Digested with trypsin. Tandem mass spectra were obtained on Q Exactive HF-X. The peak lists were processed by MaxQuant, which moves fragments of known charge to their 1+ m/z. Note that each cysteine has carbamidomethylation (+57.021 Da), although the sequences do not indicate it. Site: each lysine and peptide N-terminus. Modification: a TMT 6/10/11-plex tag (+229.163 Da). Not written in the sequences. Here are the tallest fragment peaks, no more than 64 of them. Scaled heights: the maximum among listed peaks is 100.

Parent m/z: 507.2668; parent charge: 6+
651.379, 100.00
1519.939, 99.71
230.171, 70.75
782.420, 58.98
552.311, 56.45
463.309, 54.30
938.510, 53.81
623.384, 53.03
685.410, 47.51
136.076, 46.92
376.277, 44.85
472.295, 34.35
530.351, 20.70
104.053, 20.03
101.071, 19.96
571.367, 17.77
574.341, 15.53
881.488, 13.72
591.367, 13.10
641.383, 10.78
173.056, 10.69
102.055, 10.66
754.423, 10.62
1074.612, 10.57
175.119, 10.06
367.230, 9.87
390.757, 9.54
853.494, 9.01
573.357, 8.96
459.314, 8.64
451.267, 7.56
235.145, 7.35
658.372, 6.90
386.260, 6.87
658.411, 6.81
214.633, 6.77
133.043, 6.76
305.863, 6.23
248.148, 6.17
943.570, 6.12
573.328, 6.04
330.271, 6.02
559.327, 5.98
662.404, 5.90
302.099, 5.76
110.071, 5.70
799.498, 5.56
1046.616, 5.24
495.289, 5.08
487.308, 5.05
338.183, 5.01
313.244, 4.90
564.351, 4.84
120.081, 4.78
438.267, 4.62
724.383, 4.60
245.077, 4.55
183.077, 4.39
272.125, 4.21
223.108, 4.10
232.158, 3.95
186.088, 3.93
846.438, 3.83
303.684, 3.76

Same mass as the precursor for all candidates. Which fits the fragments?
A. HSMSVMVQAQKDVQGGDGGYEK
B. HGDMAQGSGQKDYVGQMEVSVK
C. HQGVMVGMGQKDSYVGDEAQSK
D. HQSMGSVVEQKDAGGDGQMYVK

Candidate C.

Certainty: 99%
What each peak is: 651.379 = b4; 230.171 = whole tag; 782.420 = b5; 552.311 = b3; 463.309 = y2; 938.510 = b7; 623.384 = a4; 136.076 = Imm-Y; 376.277 = y1; 104.053 = Imm-M; 101.071 = Imm-Q; 574.341 = y3-NH3; 881.488 = b6; 591.367 = y3; 173.056 = GD internal; 102.055 = Imm-E; 754.423 = a5; 367.230 = b1; 853.494 = a6; 573.357 = y3-H2O; 658.372 = GQKD internal; 248.148 = b2^2+; 662.404 = y4; 302.099 = GDE internal; 110.071 = Imm-H; 495.289 = b2; 245.077 = DE internal; 272.125 = VGD internal; 232.158 = y2^2+; 186.088 = QG internal